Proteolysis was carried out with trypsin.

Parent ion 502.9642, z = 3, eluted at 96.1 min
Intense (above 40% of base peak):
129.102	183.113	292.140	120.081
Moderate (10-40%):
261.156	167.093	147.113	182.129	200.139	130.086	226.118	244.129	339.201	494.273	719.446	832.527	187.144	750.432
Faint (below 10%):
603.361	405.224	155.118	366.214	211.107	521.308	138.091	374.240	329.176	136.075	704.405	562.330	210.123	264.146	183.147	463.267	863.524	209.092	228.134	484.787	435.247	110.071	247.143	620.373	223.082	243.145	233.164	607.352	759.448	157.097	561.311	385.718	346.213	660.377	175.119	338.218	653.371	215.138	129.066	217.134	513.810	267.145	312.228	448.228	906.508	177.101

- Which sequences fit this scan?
  QVGVPH[+57.0215]IVVFLNK
ID confidence: 0.90

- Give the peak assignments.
  y1 147.113 | y2 261.156 | y3 374.240 | y4 521.308 | y5 620.373 | y6 719.446 | y7 832.527 | y8²⁺ 513.810 | y9²⁺ 562.330 | b2 228.134 | y1-H2O 129.102 | y1-NH3 130.086 | y2-H2O 243.145 | y2-NH3 244.129 | b2-H2O 210.123 | b2-NH3 211.107 | b3-H2O 267.145 | b4-H2O 366.214 | b5-H2O 463.267 | b6-H2O²⁺ 329.176 | b7-H2O²⁺ 385.718 | b8-H2O²⁺ 435.247 | b9-H2O²⁺ 484.787 | a2 200.139 | IVV internal 312.228 | VVF internal 346.213 | PH[+57.0215]I internal 405.224 | GVPH[+57.0215] internal 448.228 | PH[+57.0215]IVV internal 603.361 | PH[+57.0215]IVVF internal 750.432 | immonium H 110.071 | immonium F 120.081

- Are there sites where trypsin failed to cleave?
  There are none.

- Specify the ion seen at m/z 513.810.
  m/z 513.810: y8²⁺, the last 8 residues (HIVVFLNK), charge 2+.